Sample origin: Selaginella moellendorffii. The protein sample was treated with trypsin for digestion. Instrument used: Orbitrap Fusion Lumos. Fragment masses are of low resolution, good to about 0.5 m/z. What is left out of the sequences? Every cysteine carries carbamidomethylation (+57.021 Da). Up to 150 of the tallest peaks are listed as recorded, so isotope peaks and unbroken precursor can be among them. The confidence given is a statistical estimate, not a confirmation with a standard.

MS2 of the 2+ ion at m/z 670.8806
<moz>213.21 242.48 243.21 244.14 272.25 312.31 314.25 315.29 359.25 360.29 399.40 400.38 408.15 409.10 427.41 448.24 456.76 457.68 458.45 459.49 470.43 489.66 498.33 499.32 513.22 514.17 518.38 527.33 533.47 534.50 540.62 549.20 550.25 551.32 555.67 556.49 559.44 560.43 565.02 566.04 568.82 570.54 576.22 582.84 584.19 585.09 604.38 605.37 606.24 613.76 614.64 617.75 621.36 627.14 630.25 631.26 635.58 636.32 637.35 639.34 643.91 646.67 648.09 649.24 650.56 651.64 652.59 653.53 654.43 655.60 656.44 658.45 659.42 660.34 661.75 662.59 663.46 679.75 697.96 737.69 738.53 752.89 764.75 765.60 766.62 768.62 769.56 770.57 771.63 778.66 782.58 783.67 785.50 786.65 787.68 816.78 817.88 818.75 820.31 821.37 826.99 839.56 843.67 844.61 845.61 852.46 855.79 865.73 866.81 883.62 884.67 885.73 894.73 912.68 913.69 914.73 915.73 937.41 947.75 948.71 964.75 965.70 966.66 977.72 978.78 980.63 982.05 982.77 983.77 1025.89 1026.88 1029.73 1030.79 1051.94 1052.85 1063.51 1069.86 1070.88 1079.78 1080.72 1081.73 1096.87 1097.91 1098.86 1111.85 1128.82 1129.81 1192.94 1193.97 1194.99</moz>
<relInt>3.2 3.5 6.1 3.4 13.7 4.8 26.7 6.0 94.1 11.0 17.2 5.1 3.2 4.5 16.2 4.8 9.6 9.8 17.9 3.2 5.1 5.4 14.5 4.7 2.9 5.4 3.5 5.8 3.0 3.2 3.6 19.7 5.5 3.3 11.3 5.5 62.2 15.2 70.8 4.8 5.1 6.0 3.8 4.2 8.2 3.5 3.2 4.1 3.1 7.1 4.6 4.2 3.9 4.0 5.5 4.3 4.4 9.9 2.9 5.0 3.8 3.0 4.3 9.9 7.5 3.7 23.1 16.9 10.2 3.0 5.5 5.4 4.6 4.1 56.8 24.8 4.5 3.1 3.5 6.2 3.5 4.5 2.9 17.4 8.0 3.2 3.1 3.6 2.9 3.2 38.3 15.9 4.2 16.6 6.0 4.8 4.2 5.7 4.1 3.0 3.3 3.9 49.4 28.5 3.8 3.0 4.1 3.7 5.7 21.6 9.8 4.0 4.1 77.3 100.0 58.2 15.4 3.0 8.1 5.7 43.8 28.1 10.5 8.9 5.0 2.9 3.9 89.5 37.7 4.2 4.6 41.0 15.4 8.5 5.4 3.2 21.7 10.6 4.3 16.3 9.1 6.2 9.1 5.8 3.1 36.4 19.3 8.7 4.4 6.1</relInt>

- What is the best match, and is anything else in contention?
  LVVDAGNITVSPR
Match confidence: 99%

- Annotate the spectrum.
  272.25 is y(2)+, 312.31 is b(3)+, 359.25 is y(3)+, 360.29 is y(3)+ isotope, 399.40 is a(4)+, 427.41 is b(4)+, 458.45 is y(4)+, 459.49 is y(4)+ isotope, 470.43 is a(5)+, 498.33 is b(5)+, 499.32 is b(5)+ isotope, 559.44 is y(5)+, 560.43 is y(5)+ isotope, 565.02 is y(11)++, 652.59 is b(7)-NH3+, 661.75 is precursor-H2O++, 765.60 is b(8)-NH3+, 766.62 is b(8)-NH3+ isotope, 768.62 is y(7)-H2O+, 782.58 is b(8)+, 783.67 is b(8)+ isotope, 786.65 is y(7)+, 787.68 is y(7)+ isotope, 843.67 is y(8)+, 844.61 is y(8)+ isotope, 865.73 is b(9)-H2O+, 883.62 is b(9)+, 884.67 is b(9)+ isotope, 914.73 is y(9)+, 915.73 is y(9)+ isotope, 964.75 is b(10)-H2O+, 982.77 is b(10)+, 983.77 is b(10)+ isotope, 1029.73 is y(10)+, 1030.79 is y(10)+ isotope, 1069.86 is b(11)+, 1070.88 is b(11)+ isotope, 1128.82 is y(11)+, 1129.81 is y(11)+ isotope